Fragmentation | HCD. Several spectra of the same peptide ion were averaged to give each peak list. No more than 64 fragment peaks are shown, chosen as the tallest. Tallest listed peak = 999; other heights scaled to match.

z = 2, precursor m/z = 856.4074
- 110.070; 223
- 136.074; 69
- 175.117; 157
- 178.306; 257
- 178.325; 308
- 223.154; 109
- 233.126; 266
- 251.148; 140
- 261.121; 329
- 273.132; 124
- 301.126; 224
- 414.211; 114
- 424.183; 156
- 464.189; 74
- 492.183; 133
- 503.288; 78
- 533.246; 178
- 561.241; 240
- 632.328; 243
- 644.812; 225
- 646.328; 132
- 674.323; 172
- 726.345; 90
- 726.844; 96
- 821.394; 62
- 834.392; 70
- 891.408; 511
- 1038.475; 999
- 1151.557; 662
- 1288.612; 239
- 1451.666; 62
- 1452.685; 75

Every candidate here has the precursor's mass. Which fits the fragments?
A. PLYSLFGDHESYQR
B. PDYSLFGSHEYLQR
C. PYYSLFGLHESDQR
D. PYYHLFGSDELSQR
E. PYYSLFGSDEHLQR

Selected: D, PYYHLFGSDELSQR. b and y ion matches: 1 for A, 1 for B, 7 for C, 16 for D and 7 for E.

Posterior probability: 99%
Fragment annotation:
y1 +R: 175.117
y4 +LSQ: 503.288
y5 +E: 632.328
y7 +SD: 834.392
y8 +G: 891.408
y9 +F: 1038.475
y10 +L: 1151.557
y11 +H: 1288.612
y11^2+: 644.812
y12 +Y: 1451.666
y12^2+: 726.345
b2 +PY: 261.121
b3 +Y: 424.183
b4 +H: 561.241
b5 +L: 674.323
b6 +F: 821.394
a2: 233.126
a4: 533.246
a5: 646.328
int(HL-CO): 223.154
int(HL): 251.148
int(YH-CO): 273.132
int(YH): 301.126
int(YHL): 414.211
int(YYH): 464.189
imm H: 110.070
imm Y: 136.074
y12^2+ 13C: 726.844
y12 13C: 1452.685